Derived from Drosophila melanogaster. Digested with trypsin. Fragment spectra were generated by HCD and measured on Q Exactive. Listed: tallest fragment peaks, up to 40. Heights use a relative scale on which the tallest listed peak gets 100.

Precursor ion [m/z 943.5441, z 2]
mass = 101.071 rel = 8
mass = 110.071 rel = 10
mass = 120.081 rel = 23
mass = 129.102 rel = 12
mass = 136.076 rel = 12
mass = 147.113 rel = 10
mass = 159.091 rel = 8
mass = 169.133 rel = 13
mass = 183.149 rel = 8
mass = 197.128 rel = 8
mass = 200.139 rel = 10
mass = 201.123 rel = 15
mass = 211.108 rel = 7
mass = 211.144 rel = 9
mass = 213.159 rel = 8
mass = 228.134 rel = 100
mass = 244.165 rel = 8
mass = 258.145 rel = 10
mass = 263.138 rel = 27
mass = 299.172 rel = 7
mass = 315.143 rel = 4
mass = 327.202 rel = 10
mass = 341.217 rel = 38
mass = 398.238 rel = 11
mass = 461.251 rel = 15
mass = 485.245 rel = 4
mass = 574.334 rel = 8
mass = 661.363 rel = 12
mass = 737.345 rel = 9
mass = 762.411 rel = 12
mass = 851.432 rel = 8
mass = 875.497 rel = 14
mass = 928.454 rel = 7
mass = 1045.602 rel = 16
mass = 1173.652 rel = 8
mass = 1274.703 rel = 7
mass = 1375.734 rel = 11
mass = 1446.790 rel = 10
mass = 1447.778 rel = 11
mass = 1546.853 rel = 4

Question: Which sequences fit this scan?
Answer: INIVATTQGILTSLWQK
Estimated probability: 0.99

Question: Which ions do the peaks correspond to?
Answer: b_2 228.134, b_3 341.217, y_9 1045.602, y_3 461.251, internal SL 201.123, y_7 875.497, y_6 762.411, y_1-H2O 129.102, y_5 661.363, internal NIVA 398.238, internal NIV 327.202, a_2 200.139, y_2-NH3 258.145, y_1 147.113, y_13 1446.790, Imm-W 159.091, y_10 1173.652, y_4 574.334, internal IV 213.159, Imm-Q 101.071, internal QGI 299.172, y_11 1274.703, b_2-NH3 211.108, internal WQ 315.143

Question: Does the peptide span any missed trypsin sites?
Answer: No missed cleavages.